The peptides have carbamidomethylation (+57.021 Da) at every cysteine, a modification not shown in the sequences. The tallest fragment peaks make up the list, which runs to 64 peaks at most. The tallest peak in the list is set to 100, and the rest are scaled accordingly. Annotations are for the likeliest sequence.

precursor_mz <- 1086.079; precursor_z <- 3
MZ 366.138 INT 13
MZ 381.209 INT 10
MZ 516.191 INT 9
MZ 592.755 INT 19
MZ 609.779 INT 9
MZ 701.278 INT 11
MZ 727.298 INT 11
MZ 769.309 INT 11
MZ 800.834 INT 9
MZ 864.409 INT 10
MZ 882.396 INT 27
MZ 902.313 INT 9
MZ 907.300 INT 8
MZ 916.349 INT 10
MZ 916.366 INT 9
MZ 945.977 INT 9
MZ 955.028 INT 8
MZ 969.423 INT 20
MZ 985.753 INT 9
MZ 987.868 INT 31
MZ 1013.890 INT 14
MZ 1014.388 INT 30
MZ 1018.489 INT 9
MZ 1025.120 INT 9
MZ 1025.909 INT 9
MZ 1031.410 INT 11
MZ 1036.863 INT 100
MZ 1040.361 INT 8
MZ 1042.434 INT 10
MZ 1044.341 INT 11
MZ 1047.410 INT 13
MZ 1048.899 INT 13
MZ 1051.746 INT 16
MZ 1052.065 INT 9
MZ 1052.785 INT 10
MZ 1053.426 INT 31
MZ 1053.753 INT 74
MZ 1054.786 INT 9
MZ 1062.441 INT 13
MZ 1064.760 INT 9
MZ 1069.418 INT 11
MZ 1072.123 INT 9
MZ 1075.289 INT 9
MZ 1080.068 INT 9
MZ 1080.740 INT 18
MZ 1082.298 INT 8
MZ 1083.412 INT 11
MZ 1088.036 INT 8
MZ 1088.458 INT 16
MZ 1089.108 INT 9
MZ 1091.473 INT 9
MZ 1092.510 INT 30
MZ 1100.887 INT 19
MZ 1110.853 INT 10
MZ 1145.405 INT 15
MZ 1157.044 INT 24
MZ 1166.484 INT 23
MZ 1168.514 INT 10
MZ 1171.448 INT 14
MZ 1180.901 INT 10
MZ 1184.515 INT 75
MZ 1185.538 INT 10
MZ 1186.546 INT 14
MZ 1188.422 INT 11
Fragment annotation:
381.21  y3
701.28  y5
916.37  y7
1031.41  y8
516.19  y8++
902.31  y14++
1036.86  y17++
1100.89  y18++
769.31  b7
882.40  b8
969.42  b9
1184.52  b11
592.76  b11++
800.83  b15++
1048.90  b19++
987.87  y17-H3PO4++
1053.43  prec-H3PO4+++
1080.07  prec-H2O+++
1053.75  prec-H3PO4+++ M+1
Leading candidate: SHQSAEELSSQPGDFS[+79.9663]EEAEDSQCCSFK
Confidence in the match: likely, 80%
Alternative assignments: SHQSAEELSSQPGDFSEEAEDS[+79.9663]QCCSFK (unlikely, 10%)
These differ only in where the modification sits.
Observed mass: 3255.215 Da

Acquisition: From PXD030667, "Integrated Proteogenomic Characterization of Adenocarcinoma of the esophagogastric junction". organism=Homo sapiens. The proteins were cleaved with trypsin. MS used: autoflex.